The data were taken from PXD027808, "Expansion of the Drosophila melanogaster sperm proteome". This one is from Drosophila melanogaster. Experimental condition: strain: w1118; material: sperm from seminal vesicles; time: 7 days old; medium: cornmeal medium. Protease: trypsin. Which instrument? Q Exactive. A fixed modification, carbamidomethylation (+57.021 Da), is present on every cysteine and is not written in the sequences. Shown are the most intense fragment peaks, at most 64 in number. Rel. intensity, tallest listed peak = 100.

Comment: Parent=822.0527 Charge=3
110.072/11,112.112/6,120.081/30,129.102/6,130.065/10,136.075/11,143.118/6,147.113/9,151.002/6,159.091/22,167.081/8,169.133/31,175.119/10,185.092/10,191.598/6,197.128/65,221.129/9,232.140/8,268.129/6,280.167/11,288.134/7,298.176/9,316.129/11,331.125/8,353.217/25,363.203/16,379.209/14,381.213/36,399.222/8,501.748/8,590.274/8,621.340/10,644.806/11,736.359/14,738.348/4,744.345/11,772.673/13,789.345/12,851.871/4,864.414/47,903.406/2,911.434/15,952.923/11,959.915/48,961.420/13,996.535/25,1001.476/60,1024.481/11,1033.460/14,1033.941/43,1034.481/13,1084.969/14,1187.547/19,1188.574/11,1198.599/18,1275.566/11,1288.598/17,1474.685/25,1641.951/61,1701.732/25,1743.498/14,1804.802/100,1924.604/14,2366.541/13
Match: [Delta:H(2)C(2)]-IGTTFNSQDWTWHQDEIFGR - 0.85
Precursor error: +4.8 ppm | Protein: Male fertility factor kl5 (kl-5, Q5LJN5) | Position in protein: 405-424 | Organism: Drosophila melanogaster | Order not fixed by the main ion series: I1-G2, S7-D9, E16-I17
Assignments: immonium H at 110.072 | a1 at 112.112 | immonium F at 120.081 | immonium W at 159.091 | a2 at 169.133 | y1 at 175.119 | b2 at 197.128 | y2 at 232.140 | b3-H2O at 280.167 | internal WT at 288.134 | b3 at 298.176 | internal SQD at 331.125 | y3 at 379.209 | b4-H2O at 381.213 | b4 at 399.222 | y5 at 621.340 | y10^2 at 644.806 | y6 at 736.359 | y7 at 864.414 | y15^2 at 959.915 | y8 at 1001.476 | y16^2 at 1033.460 | y9 at 1187.547 | y10 at 1288.598 | y11 at 1474.685 | y14 at 1804.802